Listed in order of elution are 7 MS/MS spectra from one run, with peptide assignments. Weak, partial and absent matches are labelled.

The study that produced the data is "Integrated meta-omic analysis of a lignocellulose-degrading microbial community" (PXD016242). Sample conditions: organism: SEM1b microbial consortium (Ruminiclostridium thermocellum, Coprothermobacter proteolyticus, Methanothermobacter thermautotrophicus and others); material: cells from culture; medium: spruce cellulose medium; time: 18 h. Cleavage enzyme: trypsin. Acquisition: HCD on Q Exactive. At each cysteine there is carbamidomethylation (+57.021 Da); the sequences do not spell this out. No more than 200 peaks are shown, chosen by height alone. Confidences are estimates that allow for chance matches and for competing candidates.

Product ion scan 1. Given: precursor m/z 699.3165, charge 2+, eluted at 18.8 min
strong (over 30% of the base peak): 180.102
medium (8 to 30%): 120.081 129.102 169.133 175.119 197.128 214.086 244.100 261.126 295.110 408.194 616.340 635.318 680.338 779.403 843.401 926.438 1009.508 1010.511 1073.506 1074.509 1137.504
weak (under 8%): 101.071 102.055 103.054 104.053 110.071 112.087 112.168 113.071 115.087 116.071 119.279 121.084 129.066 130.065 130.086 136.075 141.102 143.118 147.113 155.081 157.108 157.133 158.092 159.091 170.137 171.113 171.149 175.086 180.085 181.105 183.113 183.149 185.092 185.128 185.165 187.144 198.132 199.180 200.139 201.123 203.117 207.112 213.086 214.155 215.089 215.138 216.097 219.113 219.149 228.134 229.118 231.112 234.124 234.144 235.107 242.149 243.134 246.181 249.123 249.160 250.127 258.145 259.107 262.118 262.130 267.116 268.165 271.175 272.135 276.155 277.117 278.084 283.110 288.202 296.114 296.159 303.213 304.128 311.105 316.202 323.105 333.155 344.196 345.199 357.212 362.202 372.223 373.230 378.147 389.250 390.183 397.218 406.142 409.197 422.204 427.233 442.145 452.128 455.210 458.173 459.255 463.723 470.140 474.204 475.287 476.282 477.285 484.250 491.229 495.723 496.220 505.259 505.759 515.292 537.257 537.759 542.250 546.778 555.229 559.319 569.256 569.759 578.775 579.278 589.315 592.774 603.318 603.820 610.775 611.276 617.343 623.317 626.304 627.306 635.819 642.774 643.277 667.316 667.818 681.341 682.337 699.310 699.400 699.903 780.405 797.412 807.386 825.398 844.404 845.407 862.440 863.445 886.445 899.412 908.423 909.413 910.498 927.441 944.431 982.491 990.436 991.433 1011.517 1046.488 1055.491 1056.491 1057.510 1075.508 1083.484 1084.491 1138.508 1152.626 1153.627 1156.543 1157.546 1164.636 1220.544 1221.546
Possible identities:
* LM[+31.9898]FMYGM[+15.9949]STLR, probability 0.60
* LMFM[+31.9898]YGM[+15.9949]STLR, probability 0.30
From protein: DUF1911 domain-containing protein (Cthe_2826, A3DJ96) | Species: Acetivibrio thermocellus | Precursor neutral mass: 1396.618 Da
Peak annotations, assuming the first: imm(M) at 104.053 | imm(R-NH3) at 112.087 | imm(F) at 120.081 | imm(F) M+1 at 121.084 | imm(Y) at 136.075 | y1-H2O at 157.108 | y1-NH3 at 158.092 | y1 at 175.119 | a2 at 249.123 | a2 M+1 at 250.127 | y2-NH3 at 271.175 | b2 at 277.117 | y2 at 288.202 | y3-NH3 at 372.223 | y3 at 389.250 | y7 2+ at 422.204 | y4-NH3 at 459.255 | y4 at 476.282 | y4 M+1 at 477.285 | b4 at 555.229 | y5-CH4SO at 559.319 | y10-CH4SO 2+ at 610.775 | y10-CH4SO 2+ M+1 at 611.276 | y6-CH4SO at 616.340 | y6-CH4SO M+1 at 617.343 | y5 at 623.317 | y10 2+ at 642.774 | y10 2+ M+1 at 643.277 | p-CH4SO 2+ at 667.316 | p-CH4SO 2+ M+1 at 667.818 | y6 at 680.338 | y6 M+1 at 681.341 | p 2+ at 699.310 | y7-CH4SO at 779.403 | y7-CH4SO M+1 at 780.405 | y7-H2O at 825.398 | y7 at 843.401 | y7 M+1 at 844.404 | y7 M+2 at 845.407 | y9-CH4SO at 1057.510 | y10-CH4SO at 1220.544 | y10-CH4SO M+1 at 1221.546

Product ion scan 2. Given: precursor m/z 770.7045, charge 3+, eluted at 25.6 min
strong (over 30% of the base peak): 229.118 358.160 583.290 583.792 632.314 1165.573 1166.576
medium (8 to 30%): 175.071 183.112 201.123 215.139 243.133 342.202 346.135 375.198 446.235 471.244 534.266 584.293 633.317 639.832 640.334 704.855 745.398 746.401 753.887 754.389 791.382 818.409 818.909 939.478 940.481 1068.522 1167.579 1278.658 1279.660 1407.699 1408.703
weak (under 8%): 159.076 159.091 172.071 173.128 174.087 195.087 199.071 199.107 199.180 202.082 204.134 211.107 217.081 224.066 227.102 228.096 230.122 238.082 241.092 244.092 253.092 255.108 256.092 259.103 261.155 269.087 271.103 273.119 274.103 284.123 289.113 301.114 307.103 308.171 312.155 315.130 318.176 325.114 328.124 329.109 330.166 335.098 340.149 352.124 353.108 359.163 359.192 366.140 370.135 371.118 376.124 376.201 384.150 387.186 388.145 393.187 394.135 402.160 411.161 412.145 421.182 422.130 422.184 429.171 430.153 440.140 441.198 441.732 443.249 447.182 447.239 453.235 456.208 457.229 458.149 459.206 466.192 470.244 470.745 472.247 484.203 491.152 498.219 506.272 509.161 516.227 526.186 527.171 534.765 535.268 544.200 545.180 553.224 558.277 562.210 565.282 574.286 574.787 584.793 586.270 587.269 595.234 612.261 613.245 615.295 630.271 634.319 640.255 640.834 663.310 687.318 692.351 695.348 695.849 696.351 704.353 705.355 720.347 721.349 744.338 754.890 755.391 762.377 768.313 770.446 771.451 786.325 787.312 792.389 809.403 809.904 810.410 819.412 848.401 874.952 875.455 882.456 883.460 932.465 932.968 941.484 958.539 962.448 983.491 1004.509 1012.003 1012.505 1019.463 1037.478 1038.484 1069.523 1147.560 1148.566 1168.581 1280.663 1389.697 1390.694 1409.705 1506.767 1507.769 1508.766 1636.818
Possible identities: no reliable match
Precursor neutral mass: 2309.092 Da

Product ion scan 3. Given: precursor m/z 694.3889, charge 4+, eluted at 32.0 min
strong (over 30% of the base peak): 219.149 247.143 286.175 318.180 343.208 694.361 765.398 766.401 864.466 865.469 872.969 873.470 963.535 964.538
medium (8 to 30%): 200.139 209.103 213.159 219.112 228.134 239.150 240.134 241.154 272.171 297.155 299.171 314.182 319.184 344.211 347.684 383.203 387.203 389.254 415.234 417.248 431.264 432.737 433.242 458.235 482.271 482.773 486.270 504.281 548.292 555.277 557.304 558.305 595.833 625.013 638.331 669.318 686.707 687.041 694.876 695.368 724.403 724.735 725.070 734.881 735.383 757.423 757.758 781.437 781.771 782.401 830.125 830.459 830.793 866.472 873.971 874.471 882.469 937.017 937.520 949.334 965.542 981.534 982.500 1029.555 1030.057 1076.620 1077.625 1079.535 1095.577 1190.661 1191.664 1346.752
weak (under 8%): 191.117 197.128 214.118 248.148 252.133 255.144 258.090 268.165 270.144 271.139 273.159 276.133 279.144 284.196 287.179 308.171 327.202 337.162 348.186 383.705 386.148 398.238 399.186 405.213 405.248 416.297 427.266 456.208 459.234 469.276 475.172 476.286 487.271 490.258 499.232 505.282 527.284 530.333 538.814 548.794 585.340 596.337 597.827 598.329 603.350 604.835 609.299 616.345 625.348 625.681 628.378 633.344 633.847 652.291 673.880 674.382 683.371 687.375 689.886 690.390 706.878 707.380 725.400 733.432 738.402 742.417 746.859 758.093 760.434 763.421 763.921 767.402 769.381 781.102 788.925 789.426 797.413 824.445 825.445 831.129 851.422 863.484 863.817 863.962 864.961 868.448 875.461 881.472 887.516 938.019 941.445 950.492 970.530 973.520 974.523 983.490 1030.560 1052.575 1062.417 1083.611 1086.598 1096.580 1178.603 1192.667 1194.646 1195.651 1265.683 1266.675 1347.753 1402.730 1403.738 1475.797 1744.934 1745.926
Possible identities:
* SVVFAVLGQKPATEGVNIVVAHVDAPR via the M+1 peak, probability 0.98
Matched intensity: 73% | From protein: M18 family aminopeptidase (lap, B5Y7J5) | Species: Coprothermobacter proteolyticus | Precursor neutral mass: 2773.526 Da (M+1 peak)
Peak annotations: int FA-CO at 191.117 | int NI-CO at 200.139 | int AH at 209.103 | int VL at 213.159 | int VN at 214.118 | int FA at 219.112 | int VF-CO at 219.149 | int NI at 228.134 | int VF at 247.143 | int VF M+1 at 248.148 | int PAT-H2O at 252.133 | y2-NH3 at 255.144 | b3-H2O at 268.165 | int PAT at 270.144 | int GVN at 271.139 | y2 at 272.171 | int AVL at 284.196 | b3 at 286.175 | b3 M+1 at 287.179 | int LGQ at 299.171 | int VAH at 308.171 | int GQK at 314.182 | int VFA at 318.180 | int VFA M+1 at 319.184 | int VNI at 327.202 | y3 at 343.208 | y3 M+1 at 344.211 | y6 2+ at 347.684 | y6 2+ M+1 at 348.186 | y7 2+ at 383.203 | y7 2+ M+1 at 383.705 | int VLGQ at 398.238 | int PATE at 399.186 | b4-H2O at 415.234 | int VVFA at 417.248 | int LGQK at 427.266 | int FAVL at 431.264 | y8 2+ at 432.737 | y8 2+ M+1 at 433.242 | int PATEG at 456.208 | y4 at 458.235 | y4 M+1 at 459.234 | a5 at 476.286 | y9 2+ at 482.271 | y9 2+ M+1 at 482.773 | b5-H2O at 486.270 | b5-H2O M+1 at 487.271 | b5 at 504.281 | b5 M+1 at 505.282 | y10 2+ at 538.814 | int PATEGV at 555.277 | y5 at 557.304 | y5 M+1 at 558.305 | b6-H2O at 585.340 | y11 2+ at 595.833 | y11 2+ M+1 at 596.337 | b6 at 603.350 | y18 3+ at 625.013 | y18 3+ M+1 at 625.348 | y18 3+ M+2 at 625.681 | y13 2+ at 673.880 | y13 2+ M+1 at 674.382 | y20 3+ at 686.707 | y20 3+ M+1 at 687.041 | y20 3+ M+2 at 687.375 | p-NH3 4+ at 689.886 | y21 3+ at 724.403 | y21 3+ M+1 at 724.735 | y21 3+ M+2 at 725.070 | y21 3+ M+3 at 725.400 | y14 2+ at 738.402 | y22 3+ at 757.423 | y22 3+ M+1 at 757.758 | y22 3+ M+2 at 758.093 | y7 at 765.398 | y7 M+1 at 766.401 | y7 M+2 at 767.402 | y23 3+ at 781.102 | y23 3+ M+1 at 781.437 | y23 3+ M+2 at 781.771 | y15 2+ at 788.925 | y15 2+ M+1 at 789.426 | y16 2+ at 824.445 | y24 3+ at 830.125 | y24 3+ M+1 at 830.459 | y24 3+ M+2 at 830.793 | y24 3+ M+3 at 831.129 | y17-H2O 2+ at 863.962 | y8 at 864.466 | y8 M+1 at 865.469 | y8 M+2 at 866.472 | y17 2+ at 872.969 | y17 2+ M+1 at 873.470 | y17 2+ M+2 at 873.971 | y17 2+ M+3 at 874.471 | y18 2+ at 937.017 | y18 2+ M+1 at 937.520 | y18 2+ M+2 at 938.019 | y9 at 963.535 | y9 M+1 at 964.538 | y9 M+2 at 965.542 | y20 2+ at 1029.555 | y20 2+ M+1 at 1030.057 | y20 2+ M+2 at 1030.560 | y10 at 1076.620 | y10 M+1 at 1077.625 | y11 at 1190.661 | y11 M+1 at 1191.664 | y11 M+2 at 1192.667 | y13 at 1346.752 | y13 M+1 at 1347.753 | y14 at 1475.797 | y17 at 1744.934 | y17 M+1 at 1745.926

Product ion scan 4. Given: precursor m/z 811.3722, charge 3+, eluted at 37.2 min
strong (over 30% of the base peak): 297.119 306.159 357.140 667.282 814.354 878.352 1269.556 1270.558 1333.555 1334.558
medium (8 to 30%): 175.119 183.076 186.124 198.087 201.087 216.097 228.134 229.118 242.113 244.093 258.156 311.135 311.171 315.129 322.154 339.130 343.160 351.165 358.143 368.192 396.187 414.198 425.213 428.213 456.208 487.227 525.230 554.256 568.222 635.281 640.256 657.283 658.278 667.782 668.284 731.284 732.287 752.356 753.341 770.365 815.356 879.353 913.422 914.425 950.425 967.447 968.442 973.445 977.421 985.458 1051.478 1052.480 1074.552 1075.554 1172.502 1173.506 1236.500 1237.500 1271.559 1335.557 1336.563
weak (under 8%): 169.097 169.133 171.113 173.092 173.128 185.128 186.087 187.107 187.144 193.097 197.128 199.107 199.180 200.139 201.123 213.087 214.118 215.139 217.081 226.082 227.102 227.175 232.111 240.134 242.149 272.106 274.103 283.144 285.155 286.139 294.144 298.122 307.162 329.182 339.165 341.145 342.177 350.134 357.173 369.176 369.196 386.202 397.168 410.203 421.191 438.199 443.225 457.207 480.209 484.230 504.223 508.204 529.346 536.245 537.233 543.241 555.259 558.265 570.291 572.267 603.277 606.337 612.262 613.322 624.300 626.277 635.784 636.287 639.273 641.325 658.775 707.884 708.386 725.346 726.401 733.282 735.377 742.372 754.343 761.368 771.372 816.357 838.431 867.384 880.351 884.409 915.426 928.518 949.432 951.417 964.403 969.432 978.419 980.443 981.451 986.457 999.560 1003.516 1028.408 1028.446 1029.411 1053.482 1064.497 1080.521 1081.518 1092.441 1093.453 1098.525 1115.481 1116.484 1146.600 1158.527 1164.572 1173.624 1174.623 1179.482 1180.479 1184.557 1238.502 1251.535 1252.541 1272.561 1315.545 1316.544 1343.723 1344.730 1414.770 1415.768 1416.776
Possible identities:
* EANVENINTIPGSDVFYM[+15.9949]DMR via the M+1 peak, probability 0.95
Matched intensity: 72% | From protein: Succinyl-diaminopimelate desuccinylase (COPRO5265_0246, B5Y767) | Species: Coprothermobacter proteolyticus | Precursor neutral mass: 2431.095 Da (M+1 peak)
Peak annotations: a2 at 173.092 | y1 at 175.119 | b2-H2O at 183.076 | int AN at 186.087 | int NV-CO at 186.124 | int TI-CO at 187.144 | int TI-H2O at 197.128 | int NT-H2O at 198.087 | int NI-CO at 200.139 | b2 at 201.087 | int VE-CO at 201.123 | int NV at 214.118 | int TI at 215.139 | int NT at 216.097 | int EN-H2O at 226.082 | int NI at 228.134 | int VE at 229.118 | int PGS at 242.113 | int EN at 244.093 | int ANV at 285.155 | b3-H2O at 297.119 | b3-H2O M+1 at 298.122 | y2 at 306.159 | y2 M+1 at 307.162 | int INT-H2O at 311.171 | b3 at 315.129 | int INT at 329.182 | int NIN at 342.177 | int NVE at 343.160 | y5-H2O 2+ at 357.140 | a4 at 386.202 | b4-H2O at 396.187 | b4-NH3 at 397.168 | b4 at 414.198 | int NINT at 443.225 | int PGSDV at 456.208 | int PGSDV M+1 at 457.207 | y7-H2O 2+ at 480.209 | y4-CH4SO at 504.223 | b5-H2O at 525.230 | b5 at 543.241 | y4 at 568.222 | int PGSDVF at 603.277 | y11-CH4SO 2+ at 635.281 | y11-CH4SO 2+ M+1 at 635.784 | y11-CH4SO 2+ M+2 at 636.287 | b6-H2O at 639.273 | b6-NH3 at 640.256 | b6 at 657.283 | y11-H2O 2+ at 658.278 | y11-H2O 2+ M+1 at 658.775 | y11 2+ at 667.282 | y11 2+ M+1 at 667.782 | y11 2+ M+2 at 668.284 | y5 at 731.284 | y5 M+1 at 732.287 | a7 at 742.372 | b7-H2O at 752.356 | b7-NH3 at 753.341 | b7-NH3 M+1 at 754.343 | b7 at 770.365 | b7 M+1 at 771.372 | y6-CH4SO at 814.354 | y6-CH4SO M+1 at 815.356 | y6-CH4SO M+2 at 816.357 | b8-NH3 at 867.384 | y6 at 878.352 | y6 M+1 at 879.353 | y6 M+2 at 880.351 | b8 at 884.409 | y7-CH4SO at 913.422 | y7-CH4SO M+1 at 914.425 | y7-CH4SO M+2 at 915.426 | b9-H2O at 967.447 | b9-H2O M+1 at 968.442 | y7 at 977.421 | y7 M+1 at 978.419 | b9 at 985.458 | b9 M+1 at 986.457 | y8-CH4SO at 1028.446 | b10-H2O at 1080.521 | b10-NH3 at 1081.518 | y8 at 1092.441 | y8 M+1 at 1093.453 | y9-CH4SO at 1115.481 | y9-CH4SO M+1 at 1116.484 | y10-CH4SO at 1172.502 | y10-CH4SO M+1 at 1173.506 | y9 at 1179.482 | y9 M+1 at 1180.479 | y10 at 1236.500 | y10 M+1 at 1237.500 | y10 M+2 at 1238.502 | y11-CH4SO at 1269.556 | y11-CH4SO M+1 at 1270.558 | y11-CH4SO M+2 at 1271.559 | y11-CH4SO M+3 at 1272.561 | y11-H2O at 1315.545 | y11-H2O M+1 at 1316.544 | y11 at 1333.555 | y11 M+1 at 1334.558 | y11 M+2 at 1335.557 | y11 M+3 at 1336.563

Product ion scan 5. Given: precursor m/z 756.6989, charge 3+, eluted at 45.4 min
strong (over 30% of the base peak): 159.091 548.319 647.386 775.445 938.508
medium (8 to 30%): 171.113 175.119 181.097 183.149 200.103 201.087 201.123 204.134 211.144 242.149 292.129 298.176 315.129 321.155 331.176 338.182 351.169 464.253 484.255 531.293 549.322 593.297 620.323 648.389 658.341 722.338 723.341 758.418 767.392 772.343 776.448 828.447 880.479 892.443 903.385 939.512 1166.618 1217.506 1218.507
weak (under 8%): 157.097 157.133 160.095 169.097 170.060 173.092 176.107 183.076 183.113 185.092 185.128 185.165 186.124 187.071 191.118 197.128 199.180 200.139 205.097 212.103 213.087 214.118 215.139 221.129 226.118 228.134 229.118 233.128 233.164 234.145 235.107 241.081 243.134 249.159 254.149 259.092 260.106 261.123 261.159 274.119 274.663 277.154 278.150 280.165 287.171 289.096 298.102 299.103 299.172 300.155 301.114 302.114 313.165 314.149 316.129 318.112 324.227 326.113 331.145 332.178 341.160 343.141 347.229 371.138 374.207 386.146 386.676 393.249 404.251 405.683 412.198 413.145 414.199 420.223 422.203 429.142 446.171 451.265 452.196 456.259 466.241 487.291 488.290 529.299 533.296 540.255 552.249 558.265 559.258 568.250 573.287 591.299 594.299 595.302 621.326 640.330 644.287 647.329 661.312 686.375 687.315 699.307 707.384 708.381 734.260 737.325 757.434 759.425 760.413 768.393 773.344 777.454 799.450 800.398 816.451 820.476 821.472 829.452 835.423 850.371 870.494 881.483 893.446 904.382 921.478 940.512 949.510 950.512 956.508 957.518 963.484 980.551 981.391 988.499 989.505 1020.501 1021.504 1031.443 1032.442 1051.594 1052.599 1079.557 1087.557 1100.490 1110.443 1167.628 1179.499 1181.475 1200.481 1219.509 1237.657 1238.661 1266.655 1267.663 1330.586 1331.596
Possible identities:
* GIAQMADIQGDFGAGIEELM[+15.9949]GK via the M+1 peak, probability 0.90
Matched intensity: 14% | From protein: AAA domain-containing protein (Cthe_3191, A3DKA7) | Species: Acetivibrio thermocellus | Precursor neutral mass: 2267.075 Da (M+1 peak)
Peak annotations: b2 at 171.113 | y2-H2O at 186.124 | y2 at 204.134 | b3 at 242.149 | y3-CH4SO at 287.171 | y3 at 351.169 | y4 at 464.253 | y5-CH4SO at 529.299 | y5 at 593.297 | y5 M+1 at 594.299 | y5 M+2 at 595.302 | y6-CH4SO at 658.341 | y13-H2O 2+ at 661.312 | b7 at 687.315 | y6 at 722.338 | y6 M+1 at 723.341 | b8 at 800.398 | y8-CH4SO at 828.447 | y8-CH4SO M+1 at 829.452 | y7 at 835.423 | y8 at 892.443 | y8 M+1 at 893.446 | y10-CH4SO at 956.508 | y10-CH4SO M+1 at 957.518 | y9 at 963.484 | y10 at 1020.501 | y10 M+1 at 1021.504

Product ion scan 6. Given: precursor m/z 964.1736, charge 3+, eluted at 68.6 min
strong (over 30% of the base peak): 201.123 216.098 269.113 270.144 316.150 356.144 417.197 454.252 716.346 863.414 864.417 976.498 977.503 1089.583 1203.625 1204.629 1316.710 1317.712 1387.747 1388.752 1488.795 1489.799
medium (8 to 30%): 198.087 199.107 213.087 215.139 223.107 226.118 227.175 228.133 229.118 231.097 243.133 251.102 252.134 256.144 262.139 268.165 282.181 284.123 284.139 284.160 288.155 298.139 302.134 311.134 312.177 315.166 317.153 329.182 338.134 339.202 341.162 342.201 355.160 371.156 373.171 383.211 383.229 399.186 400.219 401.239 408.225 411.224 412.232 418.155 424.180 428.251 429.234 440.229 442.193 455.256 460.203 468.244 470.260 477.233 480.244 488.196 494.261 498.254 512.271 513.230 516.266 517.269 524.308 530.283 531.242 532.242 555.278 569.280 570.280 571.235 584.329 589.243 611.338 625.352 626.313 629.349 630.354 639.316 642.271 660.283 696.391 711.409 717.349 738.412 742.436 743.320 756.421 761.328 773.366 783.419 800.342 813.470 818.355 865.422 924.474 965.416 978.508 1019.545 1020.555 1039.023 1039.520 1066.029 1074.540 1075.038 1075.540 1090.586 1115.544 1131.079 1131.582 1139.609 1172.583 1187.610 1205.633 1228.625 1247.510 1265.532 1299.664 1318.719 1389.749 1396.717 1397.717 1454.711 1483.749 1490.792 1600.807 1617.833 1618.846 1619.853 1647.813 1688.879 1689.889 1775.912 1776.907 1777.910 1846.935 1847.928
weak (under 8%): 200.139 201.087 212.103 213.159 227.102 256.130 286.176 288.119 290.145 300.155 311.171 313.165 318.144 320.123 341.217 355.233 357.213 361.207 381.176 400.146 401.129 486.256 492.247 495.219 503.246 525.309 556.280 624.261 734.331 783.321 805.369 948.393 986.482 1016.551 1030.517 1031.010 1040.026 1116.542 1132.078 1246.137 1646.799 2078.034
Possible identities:
* VTSLDLLATEASAETALNILFFDAAHR via the M+1 peak, probability 0.99
Matched intensity: 60% | From protein: General secretion pathway protein E (epsE, B5Y9C5) | Species: Coprothermobacter proteolyticus | Precursor neutral mass: 2889.499 Da (M+1 peak)
Peak annotations: int LN-CO at 200.139 | int EA at 201.087 | b2 at 201.123 | int TE-H2O at 213.087 | int LL at 227.175 | int LN at 228.133 | int LD at 229.118 | int TE at 231.097 | int LAT-H2O at 268.165 | b3-H2O at 270.144 | int ATE-H2O at 284.123 | int LAT at 286.176 | int EAS at 288.119 | b3 at 288.155 | int SLD-H2O at 298.139 | int ATE at 302.134 | y2 at 312.177 | int SLD at 316.150 | int SLD M+1 at 317.153 | int LNI at 341.217 | int LDL at 342.201 | int ATEA at 373.171 | y3 at 383.211 | b4-H2O at 383.229 | int TALN at 400.219 | b4 at 401.239 | int LFF at 408.225 | int TSLD at 417.197 | int SLDL at 429.234 | y4 at 454.252 | y4 M+1 at 455.256 | y8-NH3 2+ at 480.244 | b5-H2O at 498.254 | b5 at 516.266 | b5 M+1 at 517.269 | y5 at 569.280 | y5 M+1 at 570.280 | b6-H2O at 611.338 | b6 at 629.349 | b6 M+1 at 630.354 | y6 at 716.346 | y6 M+1 at 717.349 | b7 at 742.436 | b8 at 813.470 | y7 at 863.414 | y7 M+1 at 864.417 | y7 M+2 at 865.422 | y8 at 976.498 | y8 M+1 at 977.503 | y8 M+2 at 978.508 | y19 2+ at 1039.023 | y19 2+ M+1 at 1039.520 | y19 2+ M+2 at 1040.026 | y20-NH3 2+ at 1066.029 | y20 2+ at 1074.540 | y20 2+ M+1 at 1075.038 | y20 2+ M+2 at 1075.540 | y9 at 1089.583 | y9 M+1 at 1090.586 | y21 2+ at 1131.079 | y21 2+ M+1 at 1131.582 | y21 2+ M+2 at 1132.078 | y10 at 1203.625 | y10 M+1 at 1204.629 | y10 M+2 at 1205.633 | y11 at 1316.710 | y11 M+1 at 1317.712 | y11 M+2 at 1318.719 | y12 at 1387.747 | y12 M+1 at 1388.752 | y12 M+2 at 1389.749 | y13 at 1488.795 | y13 M+1 at 1489.799 | y13 M+2 at 1490.792 | y14-NH3 at 1600.807 | y14 at 1617.833 | y14 M+1 at 1618.846 | y14 M+2 at 1619.853 | y15 at 1688.879 | y15 M+1 at 1689.889 | y16 at 1775.912 | y16 M+1 at 1776.907 | y16 M+2 at 1777.910 | y17 at 1846.935 | y17 M+1 at 1847.928

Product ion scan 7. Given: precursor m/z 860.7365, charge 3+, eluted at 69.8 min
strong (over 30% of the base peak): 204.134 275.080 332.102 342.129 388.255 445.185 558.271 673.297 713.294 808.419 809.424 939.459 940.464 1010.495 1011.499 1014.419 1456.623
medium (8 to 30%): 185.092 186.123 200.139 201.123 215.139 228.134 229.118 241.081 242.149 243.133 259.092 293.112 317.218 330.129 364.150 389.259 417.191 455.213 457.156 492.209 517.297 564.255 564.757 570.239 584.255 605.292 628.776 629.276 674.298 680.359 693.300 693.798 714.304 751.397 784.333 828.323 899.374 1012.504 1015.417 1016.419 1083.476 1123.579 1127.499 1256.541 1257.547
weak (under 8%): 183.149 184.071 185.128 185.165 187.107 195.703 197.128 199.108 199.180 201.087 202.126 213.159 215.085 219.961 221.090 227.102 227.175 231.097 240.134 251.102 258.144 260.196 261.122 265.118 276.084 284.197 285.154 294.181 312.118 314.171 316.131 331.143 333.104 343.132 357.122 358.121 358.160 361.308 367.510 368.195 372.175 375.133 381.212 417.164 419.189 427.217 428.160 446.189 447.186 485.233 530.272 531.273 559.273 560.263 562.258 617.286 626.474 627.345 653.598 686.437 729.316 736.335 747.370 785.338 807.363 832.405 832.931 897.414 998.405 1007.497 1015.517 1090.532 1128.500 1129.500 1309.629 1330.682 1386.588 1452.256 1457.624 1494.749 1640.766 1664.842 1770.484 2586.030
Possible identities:
* NCGIIDPEDIEEAIAMGAYEALGK via the M+1 peak, probability 0.99
Matched intensity: 74% | From protein: NADH:ubiquinone oxidoreductase, nadh-binding (51 kd) subunit (nuoF, B5Y703) | Species: Coprothermobacter proteolyticus | Precursor neutral mass: 2579.188 Da (M+1 peak)
Peak annotations: int AI at 185.128 | y2-H2O at 186.123 | y2-NH3 at 187.107 | int PE-CO at 199.108 | int II-CO at 199.180 | int EA at 201.087 | int ID-CO at 201.123 | int ID-CO M+1 at 202.126 | y2 at 204.134 | int IE-CO at 215.139 | int PE at 227.102 | int II at 227.175 | int ID at 229.118 | int EE-CO at 231.097 | int EE-H2O at 241.081 | int ALG at 242.149 | int IE at 243.133 | int EE at 259.092 | int YE-CO at 265.118 | b2 at 275.080 | b2 M+1 at 276.084 | int GII at 284.197 | int YE at 293.112 | int EEA-H2O at 312.118 | int EAI at 314.171 | y3 at 317.218 | int EEA at 330.129 | int CGI at 331.143 | b3 at 332.102 | b3 M+1 at 333.104 | int DPE at 342.129 | int DPE M+1 at 343.132 | int EDI at 358.160 | int AYE at 364.150 | int IEE at 372.175 | y4 at 388.255 | y4 M+1 at 389.259 | a4 at 417.191 | b4-NH3 at 428.160 | b4 at 445.185 | b4 M+1 at 446.189 | int IDPE at 455.213 | int DPED at 457.156 | y5 at 517.297 | a5 at 530.272 | a5 M+1 at 531.273 | b5 at 558.271 | b5 M+1 at 559.273 | int PEDIE at 584.255 | b6 at 673.297 | b6 M+1 at 674.298 | y6 at 680.359 | int PEDIEE at 713.294 | int PEDIEE M+1 at 714.304 | y7 at 751.397 | y8 at 808.419 | y8 M+1 at 809.424 | y9 at 939.459 | y9 M+1 at 940.464 | y10 at 1010.495 | y10 M+1 at 1011.499 | y10 M+2 at 1012.504 | b9 at 1014.419 | b9 M+1 at 1015.417 | b9 M+2 at 1016.419 | y11 at 1123.579 | b10 at 1127.499 | b10 M+1 at 1128.500 | b10 M+2 at 1129.500 | b11 at 1256.541 | b11 M+1 at 1257.547 | b13 at 1456.623 | b13 M+1 at 1457.624